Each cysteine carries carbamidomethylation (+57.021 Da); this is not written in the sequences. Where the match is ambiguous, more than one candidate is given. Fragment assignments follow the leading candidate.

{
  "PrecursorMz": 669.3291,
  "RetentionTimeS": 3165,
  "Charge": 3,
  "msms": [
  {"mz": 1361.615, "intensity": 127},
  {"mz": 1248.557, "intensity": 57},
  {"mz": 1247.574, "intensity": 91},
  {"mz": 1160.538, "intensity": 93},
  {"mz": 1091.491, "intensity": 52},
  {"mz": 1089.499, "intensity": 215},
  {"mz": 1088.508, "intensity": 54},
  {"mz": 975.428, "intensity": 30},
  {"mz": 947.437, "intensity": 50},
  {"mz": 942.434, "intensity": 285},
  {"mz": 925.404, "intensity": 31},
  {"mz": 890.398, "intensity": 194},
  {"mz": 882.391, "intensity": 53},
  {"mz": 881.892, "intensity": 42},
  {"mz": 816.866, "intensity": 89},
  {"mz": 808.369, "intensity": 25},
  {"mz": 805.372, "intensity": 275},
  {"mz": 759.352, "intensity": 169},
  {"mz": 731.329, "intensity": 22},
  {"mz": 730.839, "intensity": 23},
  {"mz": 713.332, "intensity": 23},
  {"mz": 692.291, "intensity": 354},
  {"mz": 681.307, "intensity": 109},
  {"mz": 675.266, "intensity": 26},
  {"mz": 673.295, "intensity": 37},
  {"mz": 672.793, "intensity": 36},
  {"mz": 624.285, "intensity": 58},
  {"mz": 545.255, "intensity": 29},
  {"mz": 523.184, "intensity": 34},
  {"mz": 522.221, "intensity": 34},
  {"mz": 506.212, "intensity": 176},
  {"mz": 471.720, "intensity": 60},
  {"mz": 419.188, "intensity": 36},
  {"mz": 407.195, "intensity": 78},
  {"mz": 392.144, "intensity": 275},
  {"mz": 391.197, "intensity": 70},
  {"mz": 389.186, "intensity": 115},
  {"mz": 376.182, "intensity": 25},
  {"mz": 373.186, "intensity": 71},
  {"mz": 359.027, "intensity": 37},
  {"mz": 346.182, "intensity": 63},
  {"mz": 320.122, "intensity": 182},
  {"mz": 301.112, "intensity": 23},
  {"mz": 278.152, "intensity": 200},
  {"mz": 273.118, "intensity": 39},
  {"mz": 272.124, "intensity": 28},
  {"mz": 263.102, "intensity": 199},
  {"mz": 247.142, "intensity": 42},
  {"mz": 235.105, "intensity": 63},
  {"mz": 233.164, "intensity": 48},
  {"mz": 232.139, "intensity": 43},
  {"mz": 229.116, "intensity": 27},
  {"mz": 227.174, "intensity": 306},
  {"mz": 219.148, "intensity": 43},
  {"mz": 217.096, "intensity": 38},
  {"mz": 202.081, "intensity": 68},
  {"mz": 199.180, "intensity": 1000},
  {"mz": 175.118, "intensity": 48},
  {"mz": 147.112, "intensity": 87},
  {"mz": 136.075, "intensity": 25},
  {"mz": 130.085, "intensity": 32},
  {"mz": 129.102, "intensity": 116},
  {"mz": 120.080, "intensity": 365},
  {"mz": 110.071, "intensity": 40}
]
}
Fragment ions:
175.118  y1 +R
232.139  y2 +G
346.182  y3 +N
506.212  y4 +C
692.291  y5 +W
805.372  y6 +L
942.434  y7 +H
471.720  y7^2
1089.499  y8 +F
545.255  y8^2
1160.538  y9 +A
1247.574  y10 +S
624.285  y10^2
1361.615  y11 +N
681.307  y11^2
730.839  y12^2 +V
759.352  y13^2 +G
816.866  y14^2 +D
890.398  y15^2 +F
227.174  b2 +II
675.266  y5-NH3
925.404  y7-NH3
672.793  y11-NH3^2
881.892  y15-NH3^2
199.180  a2
202.081  internal NS
235.105  internal FD-CO
263.102  internal FD
272.124  internal DGV
273.118  internal NSA
320.122  internal FDG
376.182  internal IFD
419.188  internal FDGV
110.071  imm. H
120.080  imm. F
673.295  y11-NH3^2 13C
882.391  y15-NH3^2 13C
Hits:
* IIFDGVNSAFHLWCNGR, confident
Theoretical neutral mass: 2004.9629 Da
Precursor mass error: +1.3 ppm
Bonds covered: 15 of 16
From protein: Beta-galactosidase (lacZ, P00722)
Protein positions: 142-158
Taxon: Escherichia coli
Precursor neutral mass: 2004.965 Da
Residues the ladder does not order: none

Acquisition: Enzyme: trypsin. The peptides were measured on Q Exactive HF-X.